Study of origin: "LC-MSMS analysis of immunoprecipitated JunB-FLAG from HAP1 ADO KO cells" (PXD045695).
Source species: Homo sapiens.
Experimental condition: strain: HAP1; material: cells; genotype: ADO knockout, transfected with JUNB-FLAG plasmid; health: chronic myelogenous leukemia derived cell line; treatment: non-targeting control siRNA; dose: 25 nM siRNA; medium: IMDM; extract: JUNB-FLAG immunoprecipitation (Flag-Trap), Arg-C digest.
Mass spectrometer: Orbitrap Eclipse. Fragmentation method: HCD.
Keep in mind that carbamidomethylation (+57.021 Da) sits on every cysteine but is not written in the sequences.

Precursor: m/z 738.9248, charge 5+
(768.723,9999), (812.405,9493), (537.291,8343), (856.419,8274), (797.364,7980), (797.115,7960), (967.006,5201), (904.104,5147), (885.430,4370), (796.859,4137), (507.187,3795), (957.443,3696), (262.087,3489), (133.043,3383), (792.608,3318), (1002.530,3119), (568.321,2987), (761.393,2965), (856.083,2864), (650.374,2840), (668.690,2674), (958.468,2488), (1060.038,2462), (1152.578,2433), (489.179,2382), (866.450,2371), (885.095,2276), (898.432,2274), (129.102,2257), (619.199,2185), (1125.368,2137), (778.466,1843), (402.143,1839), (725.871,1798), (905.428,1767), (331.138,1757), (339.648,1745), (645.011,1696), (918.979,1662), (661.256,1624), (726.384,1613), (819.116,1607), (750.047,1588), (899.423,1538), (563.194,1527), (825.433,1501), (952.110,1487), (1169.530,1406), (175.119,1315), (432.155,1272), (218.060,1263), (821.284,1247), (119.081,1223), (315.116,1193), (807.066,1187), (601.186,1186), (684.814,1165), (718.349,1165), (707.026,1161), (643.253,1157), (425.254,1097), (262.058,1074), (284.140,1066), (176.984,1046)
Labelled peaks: y1 +R at 175.119; y4 +PHQ at 537.291; y5 +L at 650.374; y6 +K at 778.466; y7++ +A at 425.254; y11++ at 568.321; y14++ +EAD at 725.871; y15++ +A at 761.393; y16++ +K at 825.433; y18++ +PW at 967.006; y18+++ at 645.011; y19++ +A at 1002.530; y19+++ at 668.690; y20++ +D at 1060.038; y20+++ at 707.026; y22++ +GQ at 1152.578; y22+++ at 768.723; y23+++ +M at 812.405; y24+++ +M at 856.083; y25+++ +S at 885.095; y26+++ +G at 904.104; y27+++ +C at 957.443; b2 +TC at 262.087; b5 +SAS at 507.187; b7 +PG at 661.256; b8 +C at 821.284; b11 +CGS at 1125.368; b4-H2O at 402.143; b5-H2O at 489.179; b7-H2O at 643.253; int(GC) at 218.060; int(PW) at 284.140; int(MGQD) at 432.155; int(PGCCGS) at 619.199; immonium C(cam) at 133.043; y24+++ M+1 at 856.419; y25+++ M+1 at 885.430
Proposed sequence: TCSASPGCCGSMMGQDAPWKAEADAGGTAKLPHQR
Est. probability: 99%
Modifications: only the fixed ones; Monoisotopic mass: 3689.5902 Da; Explained intensity: 66%; Bonds covered: 21 of 34; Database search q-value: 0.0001; From protein: Inositol-tetrakisphosphate 1-kinase (ITPK1, Q13572); Organism: Homo sapiens; Neutral mass: 3689.588 Da; Residues the ladder does not order: T1-C2, S3-S5, P6-G7, G14-Q15, P18-W19, E22-D24, A25-T28, P32-Q34